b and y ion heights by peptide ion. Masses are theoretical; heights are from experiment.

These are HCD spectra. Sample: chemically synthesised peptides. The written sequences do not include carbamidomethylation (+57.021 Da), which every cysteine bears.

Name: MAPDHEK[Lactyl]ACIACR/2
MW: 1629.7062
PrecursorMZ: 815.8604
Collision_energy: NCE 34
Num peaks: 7
175.12 685 y1
203.08 155 b2
552.22 225 b5
666.30 999 y10²⁺
681.27 163 b6
881.38 165 b7
1331.58 482 y10

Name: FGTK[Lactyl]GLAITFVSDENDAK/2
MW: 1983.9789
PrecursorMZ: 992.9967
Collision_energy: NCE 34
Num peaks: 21
147.11 95 y1
205.10 93 b2
218.15 250 y2
306.14 44 b3
333.18 99 y3
447.22 199 y4
506.26 62 b4
563.28 80 b5
576.26 413 y5
676.37 69 b6
691.29 223 y6
747.40 131 b7
778.32 886 y7
877.39 365 y8
1024.46 482 y9
1108.60 50 b10
1125.51 999 y10
1238.59 677 y11
1309.63 722 y12
1422.71 177 y13
1479.73 445 y14

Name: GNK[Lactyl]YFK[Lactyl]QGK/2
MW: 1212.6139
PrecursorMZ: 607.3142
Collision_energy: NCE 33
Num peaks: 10
147.11 359 y1
172.07 201 b2
204.13 436 y2
332.19 367 y3
372.19 842 b3
521.78 97 y7²⁺
532.31 599 y4
679.38 999 y5
842.44 905 y6
1042.56 189 y7

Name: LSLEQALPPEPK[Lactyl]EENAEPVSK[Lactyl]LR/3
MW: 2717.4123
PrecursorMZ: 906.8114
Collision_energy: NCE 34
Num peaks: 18
175.12 381 y1
201.12 161 b2
288.20 81 y2
314.21 82 b3
488.32 53 y3
575.35 57 y4
642.35 112 b6
771.47 579 y6
820.93 151 y13²⁺
885.45 59 y14²⁺
900.51 168 y7
971.55 69 y8
974.48 84 b17²⁺
982.50 999 y16²⁺
1175.63 111 b11
1214.64 134 y10
1343.68 140 y11
1640.85 111 y13

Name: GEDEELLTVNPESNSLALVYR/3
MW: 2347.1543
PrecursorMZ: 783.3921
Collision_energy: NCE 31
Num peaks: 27
175.12 357 y1
187.07 308 b2
302.10 244 b3
338.18 504 y2
411.25 52 y7²⁺
431.14 215 b4
437.25 343 y3
550.33 638 y4
560.18 178 b5
621.37 999 y5
624.83 659 y11²⁺
673.27 191 b6
681.85 322 y12²⁺
734.46 467 y6
786.35 166 b7
821.49 451 y7
887.40 88 b8
935.53 272 y8
986.47 11 b9
1022.56 764 y9
1081.55 60 y19²⁺
1100.51 8 b10
1151.61 342 y10
1248.66 650 y11
1326.61 21 b12
1362.70 304 y12
1413.64 29 b13